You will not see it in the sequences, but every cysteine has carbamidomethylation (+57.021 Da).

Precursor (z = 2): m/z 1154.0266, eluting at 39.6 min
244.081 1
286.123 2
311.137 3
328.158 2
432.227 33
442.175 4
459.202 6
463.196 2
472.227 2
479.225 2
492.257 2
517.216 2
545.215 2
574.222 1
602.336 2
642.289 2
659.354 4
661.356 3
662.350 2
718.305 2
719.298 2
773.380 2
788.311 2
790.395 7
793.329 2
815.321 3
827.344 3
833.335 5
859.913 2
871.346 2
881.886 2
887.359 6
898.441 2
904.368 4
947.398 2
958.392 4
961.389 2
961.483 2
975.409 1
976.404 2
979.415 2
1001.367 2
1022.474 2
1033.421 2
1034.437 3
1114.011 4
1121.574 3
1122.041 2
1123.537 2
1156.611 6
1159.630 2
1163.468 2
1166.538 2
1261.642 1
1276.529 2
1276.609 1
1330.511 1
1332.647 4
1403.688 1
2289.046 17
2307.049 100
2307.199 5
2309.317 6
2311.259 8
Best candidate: QAQMMQDAAGPM[Oxidation]AGLMGGLPGMK
Conf.: 99%
Elemental formula: C94H159N27O30S5
Calculated monoisotopic mass: 2306.0350 Da
Explained intensity: 62%
Bonds covered: 11 of 22
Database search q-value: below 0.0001
Protein: Nucleoid-associated protein CCNA_00269 (CCNA_00269, B8GYD9)
Species: Caulobacter vibrioides
Stretches of unproven order: Q1-Q3, M5-Q6, G10-M12, A13-L15, G18-L19, P20-K23
Peaks accounted for: {"int PGM": 286.123, "b3-NH3": 311.137, "b3": 328.158, "y4": 432.227, "b4-NH3": 442.175, "b4": 459.202, "y6": 602.336, "y7": 659.354, "b6": 718.305, "y8-NH3": 773.380, "y8": 790.395, "b7-H2O": 815.321, "b7": 833.335, "b8": 904.368, "b9-NH3": 958.392, "b9": 975.409, "b9 isotope": 976.404, "b12": 1276.529, "b13-NH3": 1330.511, "y14": 1332.647, "y15": 1403.688, "precursor": 2307.049}

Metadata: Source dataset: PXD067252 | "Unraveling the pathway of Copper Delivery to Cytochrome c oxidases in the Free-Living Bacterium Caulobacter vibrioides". The analysed material came from Caulobacter vibrioides NA1000. Cleaved with trypsin. These spectra were measured on timsTOF Pro.